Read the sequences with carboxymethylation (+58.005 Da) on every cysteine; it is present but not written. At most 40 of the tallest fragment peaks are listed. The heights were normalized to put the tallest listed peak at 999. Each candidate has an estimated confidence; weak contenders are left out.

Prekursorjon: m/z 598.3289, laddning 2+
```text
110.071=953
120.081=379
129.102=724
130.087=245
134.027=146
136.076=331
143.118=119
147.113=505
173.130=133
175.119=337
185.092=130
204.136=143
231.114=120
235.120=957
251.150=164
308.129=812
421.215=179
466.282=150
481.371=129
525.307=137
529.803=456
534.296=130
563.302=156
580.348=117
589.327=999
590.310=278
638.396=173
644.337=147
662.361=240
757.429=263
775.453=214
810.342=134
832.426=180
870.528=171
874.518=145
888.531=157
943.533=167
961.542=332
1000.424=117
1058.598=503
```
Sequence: HPSLQVLICK (confidence 0.99)
PTMs: only the fixed ones | Calculated monoisotopic mass: 1194.6431 Da | Matched intensity: 72% | Backbone bonds with an ion: 8 of 9 | From protein: Transcriptional regulator ATRX (ATRX, P46100) | Location: 189-198 | Measured neutral mass: 1194.643 Da
Ion assignments: 110.071 Imm-H | 129.102 y1-H2O | 130.087 y1-NH3 | 147.113 y1 | 185.092 int PS | 235.120 b2 | 308.129 y2 | 421.215 y3 | 525.307 int PSLQV | 529.803 y9++ | 534.296 y4 | 563.302 b5 | 589.327 prec-H2O++ | 662.361 b6 | 757.429 b7-H2O | 775.453 b7 | 870.528 b8-H2O | 874.518 y7 | 888.531 b8 | 943.533 y8-H2O | 961.542 y8 | 1058.598 y9

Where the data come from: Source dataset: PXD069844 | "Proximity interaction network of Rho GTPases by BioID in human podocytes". Material from Homo sapiens was analysed. Conditions of this sample: material: immortalized podocytes, streptavidin pulldown; treatment: BioID bait Rac1; genotype: wild type. Peptides were produced with trypsin as the protease. Spectra were acquired on Orbitrap Fusion.